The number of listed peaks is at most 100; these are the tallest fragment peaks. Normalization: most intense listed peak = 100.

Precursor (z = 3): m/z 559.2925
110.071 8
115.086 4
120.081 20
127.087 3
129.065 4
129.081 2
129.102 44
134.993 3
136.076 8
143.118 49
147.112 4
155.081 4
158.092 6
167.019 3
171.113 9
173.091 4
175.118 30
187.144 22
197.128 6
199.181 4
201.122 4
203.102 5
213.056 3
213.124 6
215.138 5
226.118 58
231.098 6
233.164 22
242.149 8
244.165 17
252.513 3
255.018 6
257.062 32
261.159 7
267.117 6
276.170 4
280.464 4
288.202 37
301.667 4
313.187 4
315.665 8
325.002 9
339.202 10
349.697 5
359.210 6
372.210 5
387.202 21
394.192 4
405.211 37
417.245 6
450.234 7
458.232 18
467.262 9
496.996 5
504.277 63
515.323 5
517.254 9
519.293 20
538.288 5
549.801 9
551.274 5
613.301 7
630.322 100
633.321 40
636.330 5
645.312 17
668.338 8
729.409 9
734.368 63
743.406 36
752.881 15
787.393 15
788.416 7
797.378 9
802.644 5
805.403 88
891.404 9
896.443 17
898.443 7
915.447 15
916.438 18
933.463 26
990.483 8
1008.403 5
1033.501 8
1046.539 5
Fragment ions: {"175.118": "y1 +R", "288.202": "y2 +L", "417.245": "y3 +E", "504.277": "y4 +S", "633.321": "y5 +E", "734.368": "y6 +T", "805.403": "y7 +A", "933.463": "y8 +Q", "1046.539": "y9 +L", "630.322": "b5", "315.665": "b5 2+", "743.406": "b6 +L", "372.210": "b6 2+", "158.092": "y1-NH3", "787.393": "y7-H2O", "915.447": "y8-H2O", "916.438": "y8-NH3", "458.232": "y8-H2O 2+", "636.330": "y11-H2O 2+", "613.301": "b5-NH3", "155.081": "int(AT-H2O)", "173.091": "int(AT)", "201.122": "int(SL)", "203.102": "int(TE-CO)", "231.098": "int(TE)", "242.149": "int(LQ)", "313.187": "int(LQA)"}
Suggested sequence: (carb)-TLERSLQATESELR
Match confidence: very strong, 99%
Monoisotopic mass: 1674.8537 Da; Precursor error: +1.2 ppm; From protein: Rootletin (CROCC, Q5TZA2); Position in protein: 1604-1617; Species: Homo sapiens; Order not shown by the fragments: T1-S5

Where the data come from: Origin (species): Homo sapiens. The method of fragmentation was HCD.